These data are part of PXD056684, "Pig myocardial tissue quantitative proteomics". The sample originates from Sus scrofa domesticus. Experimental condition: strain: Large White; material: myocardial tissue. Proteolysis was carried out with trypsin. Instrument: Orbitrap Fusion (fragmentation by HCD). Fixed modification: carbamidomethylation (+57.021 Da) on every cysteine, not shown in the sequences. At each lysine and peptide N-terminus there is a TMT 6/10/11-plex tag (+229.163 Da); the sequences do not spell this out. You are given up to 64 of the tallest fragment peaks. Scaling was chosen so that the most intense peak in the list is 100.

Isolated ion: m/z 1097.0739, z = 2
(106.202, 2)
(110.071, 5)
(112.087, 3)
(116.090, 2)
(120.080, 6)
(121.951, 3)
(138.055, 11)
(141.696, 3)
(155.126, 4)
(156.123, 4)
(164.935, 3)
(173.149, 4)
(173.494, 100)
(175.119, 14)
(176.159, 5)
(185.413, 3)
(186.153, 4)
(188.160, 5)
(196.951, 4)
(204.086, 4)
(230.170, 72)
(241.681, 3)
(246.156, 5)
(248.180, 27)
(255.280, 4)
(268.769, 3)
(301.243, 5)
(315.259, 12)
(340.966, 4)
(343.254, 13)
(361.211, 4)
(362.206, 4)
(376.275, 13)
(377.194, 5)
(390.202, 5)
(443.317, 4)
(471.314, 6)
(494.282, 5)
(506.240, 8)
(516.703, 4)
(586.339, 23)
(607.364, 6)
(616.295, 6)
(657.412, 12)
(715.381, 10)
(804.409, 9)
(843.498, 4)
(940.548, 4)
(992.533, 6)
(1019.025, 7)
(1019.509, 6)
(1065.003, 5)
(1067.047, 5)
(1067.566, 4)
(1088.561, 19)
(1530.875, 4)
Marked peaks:
| m/z | ion |
|---|---|
| 175.119 | y1 |
| 246.156 | y2 |
| 377.194 | y3 |
| 506.240 | y4 |
| 992.533 | y6 |
| 804.409 | y11^2 |
| 343.254 | b1 |
| 471.314 | b2 |
| 586.339 | b3 |
| 715.381 | b4 |
| 315.259 | a1 |
| 443.317 | a2 |
| 1088.561 | precursor-NH3^2 |
| 112.087 | immonium R-NH3 |
| 230.170 | cleaved tag |
Possible peptides:
1) LQDEIQNMKEEMAR - 99%
Mods: only the fixed ones
Monoisotopic mass: 2192.1335 Da
Precursor mass error: -0.1 ppm
Explained intensity: 40%
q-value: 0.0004
Measured neutral mass: 2192.133 Da
Residues whose order the peaks leave open: I5-M8, K9-E10